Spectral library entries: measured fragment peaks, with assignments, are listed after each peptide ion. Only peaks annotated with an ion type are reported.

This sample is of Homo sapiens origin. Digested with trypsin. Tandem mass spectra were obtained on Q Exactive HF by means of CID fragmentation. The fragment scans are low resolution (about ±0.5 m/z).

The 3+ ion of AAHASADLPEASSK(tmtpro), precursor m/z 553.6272
	(451.28 m/z, 1000) y1
	(461.84 m/z, 378) y6++
	(482.35 m/z, 213) b10++
	(517.97 m/z, 902) b11++
	(538.34 m/z, 627) y2
	(539.32 m/z, 165) y2 isotope
	(547.57 m/z, 232) precursor-H2O+++
	(561.44 m/z, 99) b12++
	(595.73 m/z, 463) b13-H2O++
	(605.03 m/z, 426) b13++
	(624.45 m/z, 111) b7
	(625.38 m/z, 444) y3
	(626.29 m/z, 124) y3 isotope
	(696.38 m/z, 106) y4
	(737.30 m/z, 421) b8
	(738.26 m/z, 127) b8 isotope
	(963.50 m/z, 131) b10
	(964.50 m/z, 62) b10 isotope
	(1034.50 m/z, 63) b11
Match confidence: high

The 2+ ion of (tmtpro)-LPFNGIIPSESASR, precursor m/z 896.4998
	(390.31 m/z, 126) a1
	(418.31 m/z, 510) b1
	(419.33 m/z, 33) b1 isotope
	(420.20 m/z, 66) y4
	(662.38 m/z, 48) b3
	(716.29 m/z, 31) y7-NH3
	(733.31 m/z, 331) y7
	(734.20 m/z, 60) y7 isotope
	(776.38 m/z, 46) b4
	(833.53 m/z, 32) b5
	(834.52 m/z, 18) b5 isotope
	(846.40 m/z, 106) y8
	(847.48 m/z, 25) y8 isotope
	(887.73 m/z, 129) precursor-H2O++
	(918.48 m/z, 28) a6
	(941.53 m/z, 26) y9-H2O
	(942.59 m/z, 20) y9-H2O isotope
	(946.52 m/z, 125) b6
	(947.53 m/z, 26) b6 isotope
	(1016.50 m/z, 96) y10
	(1017.69 m/z, 55) y10 isotope
	(1059.64 m/z, 262) b7
	(1060.61 m/z, 66) b7 isotope
	(1130.61 m/z, 60) y11
	(1356.61 m/z, 22) y13-H2O
	(1357.68 m/z, 33) y13-NH3
	(1372.72 m/z, 35) b10
	(1374.71 m/z, 1000) y13
	(1375.76 m/z, 340) y13 isotope
Match confidence: high

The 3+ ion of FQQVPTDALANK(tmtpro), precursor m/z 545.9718
	(276.10 m/z, 119) b2
	(283.25 m/z, 102) y2++
	(318.81 m/z, 163) y3++
	(404.26 m/z, 151) b3
	(433.24 m/z, 329) y1-H2O
	(444.39 m/z, 247) b8++
	(451.34 m/z, 626) y1
	(452.28 m/z, 112) y1 isotope
	(486.16 m/z, 92) b4-NH3
	(500.98 m/z, 1000) b9++
	(503.26 m/z, 629) b4
	(504.34 m/z, 143) b4 isotope
	(536.27 m/z, 650) b10++
	(539.95 m/z, 126) precursor-H2O+++
	(565.33 m/z, 969) y2
	(566.38 m/z, 157) y2 isotope
	(567.46 m/z, 538) y8++
	(593.56 m/z, 186) b11++
	(636.36 m/z, 326) y3
	(637.52 m/z, 107) y3 isotope
	(683.32 m/z, 193) b6-H2O
	(887.37 m/z, 305) b8
	(888.45 m/z, 167) b8 isotope
	(1000.53 m/z, 128) b9
Match confidence: high